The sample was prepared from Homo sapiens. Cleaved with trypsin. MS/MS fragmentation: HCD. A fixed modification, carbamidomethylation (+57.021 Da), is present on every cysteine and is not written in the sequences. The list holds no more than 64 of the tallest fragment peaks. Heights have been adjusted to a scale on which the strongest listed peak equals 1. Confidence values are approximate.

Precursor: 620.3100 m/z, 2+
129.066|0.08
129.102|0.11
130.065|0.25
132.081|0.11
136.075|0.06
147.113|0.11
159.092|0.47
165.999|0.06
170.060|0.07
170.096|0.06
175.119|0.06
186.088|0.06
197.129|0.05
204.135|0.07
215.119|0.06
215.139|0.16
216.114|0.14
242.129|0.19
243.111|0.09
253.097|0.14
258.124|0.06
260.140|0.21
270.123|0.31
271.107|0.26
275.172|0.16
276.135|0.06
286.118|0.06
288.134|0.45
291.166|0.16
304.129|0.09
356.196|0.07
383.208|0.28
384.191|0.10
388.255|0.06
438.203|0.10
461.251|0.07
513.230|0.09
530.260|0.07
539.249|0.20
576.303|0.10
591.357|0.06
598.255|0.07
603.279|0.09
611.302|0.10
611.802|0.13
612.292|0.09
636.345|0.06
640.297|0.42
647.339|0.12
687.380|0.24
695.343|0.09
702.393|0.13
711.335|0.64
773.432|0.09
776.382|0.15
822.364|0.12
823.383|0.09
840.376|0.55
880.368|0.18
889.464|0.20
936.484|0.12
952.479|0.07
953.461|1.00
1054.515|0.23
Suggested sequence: WTLQATTM(+15.99)SGK (90%)
PTMs: oxidation on M8
Chemical formula: C53H86N14O18S
Intensity explained: 37%
Bonds covered: 8 of 10
Source protein: Solute carrier family 15 member 1 (SLC15A1, P46059)
Protein's organism: Homo sapiens
Neutral mass: 1238.605 Da
Matched peaks:
mz,ion
129.102,y1-18
147.113,y1
159.092,imm. W
204.135,y2
260.140,a2
288.134,b2
291.166,y3
383.208,b3-18
438.203,y4
539.249,y5
576.303,y6-64
611.302,p-18^2
611.802,p-18^2 M+1
640.297,y6
647.339,y7-64
711.335,y7
822.364,y8-17
952.479,y9